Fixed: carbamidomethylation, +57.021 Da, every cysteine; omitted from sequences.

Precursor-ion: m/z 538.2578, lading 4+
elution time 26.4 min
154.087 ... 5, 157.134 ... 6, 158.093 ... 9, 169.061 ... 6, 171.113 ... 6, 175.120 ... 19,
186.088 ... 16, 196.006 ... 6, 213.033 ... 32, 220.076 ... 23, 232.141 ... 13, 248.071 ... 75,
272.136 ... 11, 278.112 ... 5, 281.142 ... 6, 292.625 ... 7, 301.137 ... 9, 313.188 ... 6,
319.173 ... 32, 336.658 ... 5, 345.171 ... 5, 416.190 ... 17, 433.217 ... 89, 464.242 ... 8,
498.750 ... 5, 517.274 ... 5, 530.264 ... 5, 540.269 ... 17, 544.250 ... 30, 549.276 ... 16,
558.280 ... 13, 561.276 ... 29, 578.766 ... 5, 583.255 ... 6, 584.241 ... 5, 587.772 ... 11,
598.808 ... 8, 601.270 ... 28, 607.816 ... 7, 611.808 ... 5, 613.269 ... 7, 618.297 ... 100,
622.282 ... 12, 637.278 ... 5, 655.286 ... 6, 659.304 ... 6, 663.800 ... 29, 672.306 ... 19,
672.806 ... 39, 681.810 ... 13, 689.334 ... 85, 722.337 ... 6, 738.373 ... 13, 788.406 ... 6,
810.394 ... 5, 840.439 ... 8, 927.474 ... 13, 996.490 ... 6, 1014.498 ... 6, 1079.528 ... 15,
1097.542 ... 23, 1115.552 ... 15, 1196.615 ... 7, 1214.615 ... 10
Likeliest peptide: SCPSKLHNYSSTVAGQNSGR
Match confidence: almost certain
Calculated mass: 2148.9971 Da
Precursor error: +2.3 ppm
Explained intensity: 69%
Backbone bonds with an ion: 12 of 19
Protein: Glutamate receptor ionotropic, NMDA 2B (Grin2b, Q01097)
Residues: 1217-1236
Taxon: Mus musculus
Matched peaks: 175.120 [y1], 232.141 [y2], 319.173 [y3], 433.217 [y4], 561.276 [y5], 281.142 [y5^2], 618.297 [y6], 689.334 [y7], 345.171 [y7^2], 788.406 [y8], 248.071 [b2], 810.394 [b7], 544.250 [b9^2], 587.772 [b10^2], 681.810 [b12^2], 659.304 [b19^3], 158.093 [y1-NH3], 416.190 [y4-NH3], 272.136 [y5-H2O^2], 601.270 [y6-NH3], 301.137 [y6-NH3^2], 672.306 [y7-NH3], 336.658 [y7-NH3^2], 578.766 [b10-H2O^2], 622.282 [b11-H2O^2], 672.806 [b12-H2O^2], 722.337 [b13-H2O^2], 220.076 [a2], 171.113 [internal VA], 186.088 [internal GQ], 278.112 [internal NY], 313.188 [internal PSK]

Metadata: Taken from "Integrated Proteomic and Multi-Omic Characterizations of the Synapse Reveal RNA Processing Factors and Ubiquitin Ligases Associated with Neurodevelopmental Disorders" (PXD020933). The study's record names Homo sapiens and Mus musculus. Recorded for this sample: material: cortex; genotype: wild type; treatment: immunoprecipitation with anti-CUL3; time: adult; extract: immunoprecipitate. The digesting enzyme was trypsin. Tandem mass spectra were obtained on Q Exactive by means of HCD fragmentation.